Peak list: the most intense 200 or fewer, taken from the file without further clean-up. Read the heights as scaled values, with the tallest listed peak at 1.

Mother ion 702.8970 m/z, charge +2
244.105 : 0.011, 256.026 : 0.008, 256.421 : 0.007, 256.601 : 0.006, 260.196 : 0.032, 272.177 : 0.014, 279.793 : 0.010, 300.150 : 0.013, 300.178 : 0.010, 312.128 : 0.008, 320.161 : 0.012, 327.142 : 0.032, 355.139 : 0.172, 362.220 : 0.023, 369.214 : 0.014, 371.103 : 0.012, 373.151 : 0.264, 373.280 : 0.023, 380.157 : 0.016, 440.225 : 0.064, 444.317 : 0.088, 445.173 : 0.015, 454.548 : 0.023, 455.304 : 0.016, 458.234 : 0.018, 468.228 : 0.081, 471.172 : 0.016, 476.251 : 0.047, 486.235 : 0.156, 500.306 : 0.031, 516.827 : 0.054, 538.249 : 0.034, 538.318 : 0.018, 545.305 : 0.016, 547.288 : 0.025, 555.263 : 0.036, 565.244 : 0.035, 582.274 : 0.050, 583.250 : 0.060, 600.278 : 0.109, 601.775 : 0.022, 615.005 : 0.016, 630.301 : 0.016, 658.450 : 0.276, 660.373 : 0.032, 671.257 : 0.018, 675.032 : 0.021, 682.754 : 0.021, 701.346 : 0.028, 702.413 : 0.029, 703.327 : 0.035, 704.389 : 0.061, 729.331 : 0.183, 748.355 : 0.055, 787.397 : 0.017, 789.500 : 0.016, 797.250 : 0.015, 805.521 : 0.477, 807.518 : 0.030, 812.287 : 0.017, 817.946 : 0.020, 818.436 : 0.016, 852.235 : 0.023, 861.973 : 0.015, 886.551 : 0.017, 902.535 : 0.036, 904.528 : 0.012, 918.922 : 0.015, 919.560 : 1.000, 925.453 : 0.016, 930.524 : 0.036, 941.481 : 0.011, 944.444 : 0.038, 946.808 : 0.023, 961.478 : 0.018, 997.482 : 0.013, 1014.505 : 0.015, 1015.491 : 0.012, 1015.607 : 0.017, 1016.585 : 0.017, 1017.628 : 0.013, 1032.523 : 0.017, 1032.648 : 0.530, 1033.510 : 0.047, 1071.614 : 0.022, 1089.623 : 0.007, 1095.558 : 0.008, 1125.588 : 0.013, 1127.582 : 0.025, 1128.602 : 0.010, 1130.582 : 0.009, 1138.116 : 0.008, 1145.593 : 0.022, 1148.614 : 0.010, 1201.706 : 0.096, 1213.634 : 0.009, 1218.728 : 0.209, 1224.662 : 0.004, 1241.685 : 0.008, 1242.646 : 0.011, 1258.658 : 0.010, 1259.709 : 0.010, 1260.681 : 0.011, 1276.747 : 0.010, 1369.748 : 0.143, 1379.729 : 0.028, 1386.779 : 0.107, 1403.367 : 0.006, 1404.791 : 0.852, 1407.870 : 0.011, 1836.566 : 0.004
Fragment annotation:
ion	m/z
y2 +LK	260.196
y3 +L	373.280
y4 +A	444.317
y5 +K(hib)	658.450
y6 +F	805.521
y7 +N	919.560
y8 +L	1032.648
y8^2	516.827
y9 +W	1218.728
b3 +EGW	373.151
b4 +L	486.235
b5 +N	600.278
b7 +FK(hib)	961.478
b8 +A	1032.523
b9 +L	1145.593
y7-NH3	902.535
y8-NH3	1015.607
y9-NH3	1201.706
b3-H2O	355.139
b4-H2O	468.228
b5-H2O	582.274
b5-NH3	583.250
b6-H2O	729.331
b7-NH3	944.444
b8-H2O	1014.505
b8-NH3	1015.491
b9-H2O	1127.582
p	1404.791
NFK(hib) internal	476.251
NFK(hib)A internal	547.288
Interpretation: EGWLNFK(hib)ALLK
Match confidence: highly likely, 90%
Calculated monoisotopic mass: 1403.7813 Da | Precursor error: -1.3 ppm | Matched intensity: 74% | Cleavages seen: 8 of 10 | Species: Mus musculus | Precursor neutral mass: 1403.779 Da

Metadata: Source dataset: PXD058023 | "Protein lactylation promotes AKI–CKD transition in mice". Material from Mus musculus was analysed. Sample conditions: material: kidney. The protease used was trypsin. Instrument | timsTOF Pro. Fragment peaks have been charge-reduced to 1+ wherever their charge could be determined.